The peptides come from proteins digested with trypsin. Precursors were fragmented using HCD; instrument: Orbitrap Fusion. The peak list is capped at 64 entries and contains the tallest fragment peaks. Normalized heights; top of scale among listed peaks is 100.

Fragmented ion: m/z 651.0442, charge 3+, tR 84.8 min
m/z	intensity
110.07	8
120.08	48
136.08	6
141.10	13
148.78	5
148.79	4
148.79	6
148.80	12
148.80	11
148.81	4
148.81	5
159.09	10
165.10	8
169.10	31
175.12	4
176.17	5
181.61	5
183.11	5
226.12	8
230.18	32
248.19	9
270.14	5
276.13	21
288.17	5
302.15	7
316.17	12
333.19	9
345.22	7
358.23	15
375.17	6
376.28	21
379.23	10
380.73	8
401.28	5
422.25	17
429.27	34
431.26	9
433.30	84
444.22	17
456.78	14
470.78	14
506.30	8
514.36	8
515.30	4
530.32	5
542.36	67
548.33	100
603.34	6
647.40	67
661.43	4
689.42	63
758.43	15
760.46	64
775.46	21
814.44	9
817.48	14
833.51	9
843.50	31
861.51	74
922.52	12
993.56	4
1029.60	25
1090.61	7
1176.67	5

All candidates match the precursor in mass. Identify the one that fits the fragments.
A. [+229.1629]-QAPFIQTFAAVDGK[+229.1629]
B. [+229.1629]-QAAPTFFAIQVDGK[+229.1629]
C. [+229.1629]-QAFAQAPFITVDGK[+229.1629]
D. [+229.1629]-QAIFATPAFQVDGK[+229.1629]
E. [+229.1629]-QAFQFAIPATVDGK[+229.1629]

D
The b and y ions that match come to 6 for A, 8 for B, 9 for C, 16 for D and 8 for E.

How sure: high, 99%
Peak assignments:
y3	548.33
y2	433.30
b6	861.51
y4	647.40
b3	542.36
b5	760.46
b4	689.42
immonium F	120.08
b2	429.27
int. PA	169.10
b6-H2O	843.50
b8	1029.60
y1	376.28
int. FQ	276.13
y5	775.46
y5-NH3	758.43
b1	358.23
int. PA-CO	141.10
int. PAF	316.17
y6	922.52
y5-H2O++	379.23
a6	833.51
a3	514.36
y8	1090.61
int. ATP	270.14
b9	1176.67
a2	401.28
y3-H2O	530.32
a4	661.43
y7	993.56